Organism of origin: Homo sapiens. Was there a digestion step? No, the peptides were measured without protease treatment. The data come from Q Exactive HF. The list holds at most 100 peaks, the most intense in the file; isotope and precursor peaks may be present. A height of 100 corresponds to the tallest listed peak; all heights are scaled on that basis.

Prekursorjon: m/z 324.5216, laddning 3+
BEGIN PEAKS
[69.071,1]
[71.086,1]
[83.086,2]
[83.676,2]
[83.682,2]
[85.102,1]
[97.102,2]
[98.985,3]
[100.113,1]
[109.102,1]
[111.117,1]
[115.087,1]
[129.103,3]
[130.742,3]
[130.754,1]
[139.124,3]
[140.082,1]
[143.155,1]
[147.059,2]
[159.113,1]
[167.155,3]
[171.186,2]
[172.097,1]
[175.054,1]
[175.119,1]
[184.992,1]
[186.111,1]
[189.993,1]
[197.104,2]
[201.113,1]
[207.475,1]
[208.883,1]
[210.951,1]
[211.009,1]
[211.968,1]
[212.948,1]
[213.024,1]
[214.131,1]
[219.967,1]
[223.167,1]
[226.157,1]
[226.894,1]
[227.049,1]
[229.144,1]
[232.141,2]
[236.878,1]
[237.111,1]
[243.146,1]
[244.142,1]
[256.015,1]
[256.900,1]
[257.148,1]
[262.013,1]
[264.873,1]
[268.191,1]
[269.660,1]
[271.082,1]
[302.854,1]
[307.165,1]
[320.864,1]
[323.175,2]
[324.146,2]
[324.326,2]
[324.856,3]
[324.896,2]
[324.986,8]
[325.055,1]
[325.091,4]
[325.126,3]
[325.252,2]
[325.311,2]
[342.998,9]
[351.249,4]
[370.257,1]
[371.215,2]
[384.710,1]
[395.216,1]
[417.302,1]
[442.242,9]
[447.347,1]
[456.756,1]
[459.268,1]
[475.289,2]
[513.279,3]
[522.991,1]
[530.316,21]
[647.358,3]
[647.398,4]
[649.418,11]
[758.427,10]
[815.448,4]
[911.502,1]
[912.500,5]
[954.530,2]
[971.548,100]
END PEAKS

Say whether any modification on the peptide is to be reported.
No, there is none to report.

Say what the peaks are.
175.119 = y1 | 186.111 = y3-NH3^2 | 197.104 = b2-NH3 | 214.131 = b2 | 232.141 = y2 | 371.215 = y3-NH3 | 442.242 = b4 | 513.279 = b5 | 530.316 = y5 | 758.427 = y7 | 971.548 = prec

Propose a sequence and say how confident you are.
#1 GRLDAARGR, 99%